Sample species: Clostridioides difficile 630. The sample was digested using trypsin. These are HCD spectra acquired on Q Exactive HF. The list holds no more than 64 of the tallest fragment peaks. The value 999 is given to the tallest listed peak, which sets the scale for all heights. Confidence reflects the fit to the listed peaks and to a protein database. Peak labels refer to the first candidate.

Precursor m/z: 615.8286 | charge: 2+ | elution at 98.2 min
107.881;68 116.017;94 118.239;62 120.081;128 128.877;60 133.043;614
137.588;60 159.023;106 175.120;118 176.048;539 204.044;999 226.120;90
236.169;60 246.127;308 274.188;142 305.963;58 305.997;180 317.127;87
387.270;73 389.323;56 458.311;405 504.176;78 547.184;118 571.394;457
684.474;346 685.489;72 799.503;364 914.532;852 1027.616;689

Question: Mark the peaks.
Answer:
- y1 +R, 175.120
- y2 +V, 274.188
- y3 +I, 387.270
- y4 +A, 458.311
- y5 +I, 571.394
- y6 +I, 684.474
- y7 +D, 799.503
- y8 +D, 914.532
- y9 +I, 1027.616
- b1 +[+43.0058]-C[+57.0215], 204.044
- b2 +I, 317.127
- b4 +DD, 547.184
- a1, 176.048
- imm C(cam), 133.043

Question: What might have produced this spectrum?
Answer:
* [+43.0058]-C[+57.0215]IDDIIAIVR | 90%

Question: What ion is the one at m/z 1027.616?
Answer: The m/z 1027.616 peak is y9, meaning the last 9 residues (IDDIIAIVR), charge 1+.

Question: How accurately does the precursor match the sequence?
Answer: The computed m/z is 615.8292; the error is therefore -0.9 ppm.

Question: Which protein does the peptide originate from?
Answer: Polysaccharide deacetylase (CD630_13190, Q18BI3), residues 224 to 233.